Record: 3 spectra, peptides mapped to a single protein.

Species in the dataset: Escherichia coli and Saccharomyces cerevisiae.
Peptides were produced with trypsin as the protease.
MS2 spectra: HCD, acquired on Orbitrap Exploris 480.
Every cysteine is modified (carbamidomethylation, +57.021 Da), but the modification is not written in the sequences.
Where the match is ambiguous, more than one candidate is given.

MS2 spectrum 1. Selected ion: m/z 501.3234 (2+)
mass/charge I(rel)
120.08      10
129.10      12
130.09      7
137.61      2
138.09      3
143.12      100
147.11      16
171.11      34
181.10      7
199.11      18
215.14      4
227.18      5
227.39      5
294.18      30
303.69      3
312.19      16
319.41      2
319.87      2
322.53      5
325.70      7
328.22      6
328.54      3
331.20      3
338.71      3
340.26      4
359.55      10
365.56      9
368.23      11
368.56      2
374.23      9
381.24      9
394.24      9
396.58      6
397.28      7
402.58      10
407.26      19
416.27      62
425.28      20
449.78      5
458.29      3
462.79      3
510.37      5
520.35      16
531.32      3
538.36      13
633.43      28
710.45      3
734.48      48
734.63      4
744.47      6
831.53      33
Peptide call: GIPTLLLFK (very high, 99%)
Peak labels:
- 120.08: F immonium
- 129.10: y1-H2O
- 130.09: y1-NH3
- 143.12: a2
- 147.11: y1
- 171.11: b2
- 181.10: int PT-H2O
- 199.11: int PT
- 215.14: int TL
- 227.18: int LL
- 294.18: y2
- 312.19: int IPT
- 328.22: int TLL
- 340.26: int LLL
- 407.26: y3
- 416.27: y7++
- 425.28: int IPTL
- 520.35: y4
- 633.43: y5
- 734.48: y6
- 831.53: y7

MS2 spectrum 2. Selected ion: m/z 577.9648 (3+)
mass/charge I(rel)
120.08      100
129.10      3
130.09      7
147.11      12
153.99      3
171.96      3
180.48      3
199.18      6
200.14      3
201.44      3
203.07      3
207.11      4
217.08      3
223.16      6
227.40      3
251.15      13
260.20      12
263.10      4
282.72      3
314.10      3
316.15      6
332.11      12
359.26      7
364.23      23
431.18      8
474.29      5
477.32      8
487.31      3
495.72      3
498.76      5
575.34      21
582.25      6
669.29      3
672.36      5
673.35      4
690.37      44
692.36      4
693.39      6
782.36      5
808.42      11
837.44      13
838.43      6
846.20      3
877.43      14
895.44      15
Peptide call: IIHLTDDSFDTDVLK (very high, 99%)
Peak labels:
- 120.08: F immonium
- 129.10: y1-H2O
- 130.09: y1-NH3
- 147.11: y1
- 199.18: a2
- 203.07: int DS
- 223.16: int IH-CO
- 251.15: int IH
- 260.20: y2
- 263.10: int FD
- 314.10: int TDD-H2O
- 316.15: int TDV
- 332.11: int TDD
- 359.26: y3
- 364.23: b3
- 431.18: int DTDV
- 474.29: y4
- 477.32: b4
- 575.34: y5
- 672.36: y6-H2O
- 673.35: y6-NH3
- 690.37: y6
- 693.39: b6
- 808.42: b7
- 837.44: y7
- 877.43: b8-H2O
- 895.44: b8

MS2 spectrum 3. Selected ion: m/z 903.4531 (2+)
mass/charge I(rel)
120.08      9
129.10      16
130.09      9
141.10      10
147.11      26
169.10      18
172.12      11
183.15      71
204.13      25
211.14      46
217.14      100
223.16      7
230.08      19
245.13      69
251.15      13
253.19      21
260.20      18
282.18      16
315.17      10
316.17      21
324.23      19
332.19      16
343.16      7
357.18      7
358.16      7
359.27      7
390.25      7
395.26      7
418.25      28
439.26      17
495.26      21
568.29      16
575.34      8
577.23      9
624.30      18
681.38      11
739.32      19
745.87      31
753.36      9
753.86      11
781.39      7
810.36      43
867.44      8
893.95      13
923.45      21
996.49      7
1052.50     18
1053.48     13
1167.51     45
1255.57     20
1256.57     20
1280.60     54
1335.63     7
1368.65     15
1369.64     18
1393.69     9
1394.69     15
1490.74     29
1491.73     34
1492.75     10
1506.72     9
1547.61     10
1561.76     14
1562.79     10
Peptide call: MIAPILDEIADEYQGK (very high, 99%)
Peak labels:
- 129.10: y1-H2O
- 130.09: y1-NH3
- 141.10: int AP-CO
- 147.11: y1
- 169.10: int AP
- 183.15: int PI-CO
- 204.13: y2
- 211.14: int PI
- 217.14: a2
- 245.13: b2
- 282.18: int IAP
- 315.17: y3-NH3
- 316.17: b3
- 324.23: int PIL
- 332.19: y3
- 358.16: int LDE
- 395.26: int IAPI
- 439.26: int PILD
- 495.26: y4
- 624.30: y5
- 681.38: int PILDEI
- 739.32: y6
- 745.87: y13++
- 781.39: y14++
- 810.36: y7
- 923.45: y8
- 1052.50: y9
- 1167.51: y10
- 1280.60: y11
- 1393.69: y12
- 1490.74: y13
- 1561.76: y14

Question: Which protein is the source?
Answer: Thioredoxin 1 (trxA, P0AA27, Escherichia coli).

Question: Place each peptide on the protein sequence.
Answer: IIHLTDDSFDTDVLK (5-19), MIAPILDEIADEYQGK (38-53), GIPTLLLFK (75-83).

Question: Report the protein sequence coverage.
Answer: Together they cover 40 out of 109 residues (37%).